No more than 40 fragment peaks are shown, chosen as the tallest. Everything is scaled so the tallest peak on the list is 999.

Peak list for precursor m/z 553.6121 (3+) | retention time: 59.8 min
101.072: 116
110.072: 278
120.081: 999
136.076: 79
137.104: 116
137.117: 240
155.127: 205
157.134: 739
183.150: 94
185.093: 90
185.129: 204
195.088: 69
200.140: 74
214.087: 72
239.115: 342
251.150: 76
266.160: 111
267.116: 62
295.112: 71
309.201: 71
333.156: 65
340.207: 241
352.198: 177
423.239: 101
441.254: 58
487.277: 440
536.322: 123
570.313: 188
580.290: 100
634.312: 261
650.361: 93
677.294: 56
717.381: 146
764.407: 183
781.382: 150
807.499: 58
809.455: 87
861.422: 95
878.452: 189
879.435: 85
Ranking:
- AITHLNNNFM[Oxidation]FGQK[Label:13C(6)15N(2)] | 99%
Calculated mass: 1657.8126 Da; Cleavages seen: 10 of 13; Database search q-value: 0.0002; Protein: Heterogeneous nuclear ribonucleoprotein L (HNRNPL, P14866); Position in protein: 435-448; Protein's organism: Homo sapiens; Residues whose order the peaks leave open: A1-I2, T3-H4, G12-Q13
Fragment ions: imm. Q 101.072 | imm. H 110.072 | imm. F 120.081 | y1-H2O+ 137.117 | y1+ 155.127 | a2+ 157.134 | b2+ 185.129 | internal-TH 239.115 | internal-HL 251.150 | y2-NH3+ 266.160 | internal-FM[Oxidation]-CO 267.116 | internal-FM[Oxidation] 295.112 | internal-FGQ 333.156 | y3+ 340.207 | internal-ITH 352.198 | b4+ 423.239 | y4+ 487.277 | b5+ 536.322 | y5-CH4SO+ 570.313 | y5+ 634.312 | b6+ 650.361 | y6-CH4SO+ 717.381 | b7+ 764.407 | y6+ 781.382 | b8-NH3+ 861.422 | b8+ 878.452

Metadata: The sample comes from Homo sapiens. Proteolytic enzyme: trypsin. How were the spectra acquired? On Q Exactive, using HCD.